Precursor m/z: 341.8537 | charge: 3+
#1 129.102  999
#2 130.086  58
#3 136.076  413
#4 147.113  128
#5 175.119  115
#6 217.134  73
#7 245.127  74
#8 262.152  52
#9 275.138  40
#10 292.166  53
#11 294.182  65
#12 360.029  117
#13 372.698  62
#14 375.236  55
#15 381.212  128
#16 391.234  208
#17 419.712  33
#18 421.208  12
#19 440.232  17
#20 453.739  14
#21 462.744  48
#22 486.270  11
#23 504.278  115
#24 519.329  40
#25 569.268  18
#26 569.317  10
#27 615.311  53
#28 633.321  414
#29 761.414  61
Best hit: VYKEEISR - 99%
Mods: none
Formula: C45H74N12O15
Error: -0.4 ppm
Share of listed intensity explained: 54%
Protein match: Transcription factor A, mitochondrial (TFAM, Q00059)
Precursor neutral mass: 1022.539 Da
Fragment assignments: immonium Y 136.076, y1 175.119, b2-H2O 245.127, y2 262.152, YK internal 292.166, b6-H2O²⁺ 372.698, y3 375.236, y6²⁺ 381.212, b3 391.234, YKE internal 421.208, y7-H2O²⁺ 453.739, y7²⁺ 462.744, y4-H2O 486.270, y4 504.278, y5-H2O 615.311, y5 633.321, y6 761.414

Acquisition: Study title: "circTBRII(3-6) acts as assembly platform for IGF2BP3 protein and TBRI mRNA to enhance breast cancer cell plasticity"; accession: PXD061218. Taxon: Homo sapiens. Sample conditions: strain: MDA-MB-231; material: cell lysate; extract: RNA pull-down with biotinylated antisense probe, on-bead tryptic digest. Digested with trypsin. Tandem mass spectra were obtained on Orbitrap Exploris 480 by means of HCD fragmentation.